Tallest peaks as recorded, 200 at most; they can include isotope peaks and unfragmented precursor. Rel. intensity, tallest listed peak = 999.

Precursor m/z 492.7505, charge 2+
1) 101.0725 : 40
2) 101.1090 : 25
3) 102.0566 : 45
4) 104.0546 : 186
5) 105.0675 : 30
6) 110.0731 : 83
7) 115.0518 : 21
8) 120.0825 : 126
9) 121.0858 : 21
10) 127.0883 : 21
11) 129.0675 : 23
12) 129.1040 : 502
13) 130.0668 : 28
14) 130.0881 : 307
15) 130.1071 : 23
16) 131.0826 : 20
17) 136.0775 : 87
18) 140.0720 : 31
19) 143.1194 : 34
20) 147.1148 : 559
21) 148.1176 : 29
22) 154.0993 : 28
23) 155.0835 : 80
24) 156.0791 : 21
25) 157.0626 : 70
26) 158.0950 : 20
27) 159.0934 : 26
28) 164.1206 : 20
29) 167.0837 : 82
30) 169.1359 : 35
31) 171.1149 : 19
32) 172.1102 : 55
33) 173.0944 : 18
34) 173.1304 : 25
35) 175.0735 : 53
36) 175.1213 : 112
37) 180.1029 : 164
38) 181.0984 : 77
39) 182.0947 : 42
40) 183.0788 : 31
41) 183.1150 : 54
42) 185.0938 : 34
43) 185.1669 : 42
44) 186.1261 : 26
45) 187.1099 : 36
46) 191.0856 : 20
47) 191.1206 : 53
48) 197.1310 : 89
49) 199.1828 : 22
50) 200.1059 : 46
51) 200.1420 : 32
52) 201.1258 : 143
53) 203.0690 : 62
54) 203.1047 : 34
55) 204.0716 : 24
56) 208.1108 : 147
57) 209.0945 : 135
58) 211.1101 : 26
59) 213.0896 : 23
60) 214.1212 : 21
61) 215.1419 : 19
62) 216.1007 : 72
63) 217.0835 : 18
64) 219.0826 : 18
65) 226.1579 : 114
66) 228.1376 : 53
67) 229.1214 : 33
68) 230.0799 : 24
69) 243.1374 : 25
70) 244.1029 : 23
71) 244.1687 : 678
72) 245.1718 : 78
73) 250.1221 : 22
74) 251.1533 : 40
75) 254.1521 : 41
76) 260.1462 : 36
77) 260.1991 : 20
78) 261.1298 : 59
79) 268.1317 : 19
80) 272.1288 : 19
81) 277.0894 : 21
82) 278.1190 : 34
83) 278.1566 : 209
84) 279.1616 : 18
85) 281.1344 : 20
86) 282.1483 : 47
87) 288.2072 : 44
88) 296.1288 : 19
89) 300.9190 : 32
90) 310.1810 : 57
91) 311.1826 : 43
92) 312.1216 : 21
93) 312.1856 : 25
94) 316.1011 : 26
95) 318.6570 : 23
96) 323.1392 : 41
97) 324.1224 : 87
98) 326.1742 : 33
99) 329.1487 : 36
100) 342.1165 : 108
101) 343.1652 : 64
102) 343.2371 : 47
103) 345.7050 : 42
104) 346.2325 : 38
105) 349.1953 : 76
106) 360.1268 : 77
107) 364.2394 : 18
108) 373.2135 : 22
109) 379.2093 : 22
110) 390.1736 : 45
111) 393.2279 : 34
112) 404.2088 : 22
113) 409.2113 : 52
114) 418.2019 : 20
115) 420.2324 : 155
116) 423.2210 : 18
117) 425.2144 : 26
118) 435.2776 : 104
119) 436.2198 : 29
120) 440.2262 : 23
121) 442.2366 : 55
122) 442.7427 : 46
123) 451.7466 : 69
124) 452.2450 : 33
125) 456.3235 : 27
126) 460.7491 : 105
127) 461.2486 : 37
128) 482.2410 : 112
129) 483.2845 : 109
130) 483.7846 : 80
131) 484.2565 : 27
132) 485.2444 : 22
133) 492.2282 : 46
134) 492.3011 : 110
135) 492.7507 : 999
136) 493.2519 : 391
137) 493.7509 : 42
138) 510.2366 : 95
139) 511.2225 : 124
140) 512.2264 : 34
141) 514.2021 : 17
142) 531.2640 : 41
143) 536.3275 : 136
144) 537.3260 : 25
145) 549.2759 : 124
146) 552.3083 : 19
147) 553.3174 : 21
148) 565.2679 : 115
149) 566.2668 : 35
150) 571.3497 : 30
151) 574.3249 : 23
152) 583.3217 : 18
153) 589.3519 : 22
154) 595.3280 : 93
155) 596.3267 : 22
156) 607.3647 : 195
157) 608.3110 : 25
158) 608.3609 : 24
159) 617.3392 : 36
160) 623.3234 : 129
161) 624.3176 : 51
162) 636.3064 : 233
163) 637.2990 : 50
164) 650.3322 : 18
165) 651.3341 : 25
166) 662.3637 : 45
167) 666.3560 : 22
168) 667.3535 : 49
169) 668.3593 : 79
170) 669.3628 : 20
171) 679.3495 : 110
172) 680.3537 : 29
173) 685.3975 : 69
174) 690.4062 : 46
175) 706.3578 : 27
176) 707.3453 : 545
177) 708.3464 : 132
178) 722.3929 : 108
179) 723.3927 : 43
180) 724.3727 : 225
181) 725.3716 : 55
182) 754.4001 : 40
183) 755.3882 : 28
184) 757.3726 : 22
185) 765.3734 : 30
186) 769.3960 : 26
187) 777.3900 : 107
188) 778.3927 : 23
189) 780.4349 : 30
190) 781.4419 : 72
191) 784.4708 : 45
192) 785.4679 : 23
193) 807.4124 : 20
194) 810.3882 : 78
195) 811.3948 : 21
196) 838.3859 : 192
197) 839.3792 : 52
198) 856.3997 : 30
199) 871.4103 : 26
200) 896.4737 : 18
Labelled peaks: y1 147.1148; y2 278.1566; y3 349.1953; y4 420.2324; y5 549.2759; y6 662.3637; b3 323.1392; b4 436.2198; b5 565.2679; b6 636.3064; b7 707.3453; b8 838.3859; y1-H2O 129.1040; y1-NH3 130.0881; y2-H2O 260.1462; y2-NH3 261.1298; y5-H2O 531.2640; b2-H2O 208.1108; b2-NH3 209.0945; a1 101.0725; a6 608.3110; a7 679.3495; a8 810.3882; prec++ 492.7507; internal EAA 272.1288; immonium K 101.1090; immonium E 102.0566; immonium M 104.0546; y1-H2O isotope 130.1071; y1 isotope 148.1176; y2 isotope 279.1616; prec++ isotope 493.2519; prec++ 2nd isotope 493.7509; b5 isotope 566.2668; a7 isotope 680.3537; b7 isotope 708.3464; a8 isotope 811.3948
Peptide candidates:
#1 QPD(-18.01)LEAAMK (0.50)
#2 something unlisted (0.50)
Measured neutral mass: 983.486 Da

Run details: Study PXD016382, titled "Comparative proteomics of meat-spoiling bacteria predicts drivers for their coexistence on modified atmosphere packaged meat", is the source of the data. Recorded for this sample: material: bacterial cells; medium: meat simulation medium; time: exponential growth phase. The digest was prepared with trypsin. Instrument: Q Exactive HF-X, HCD.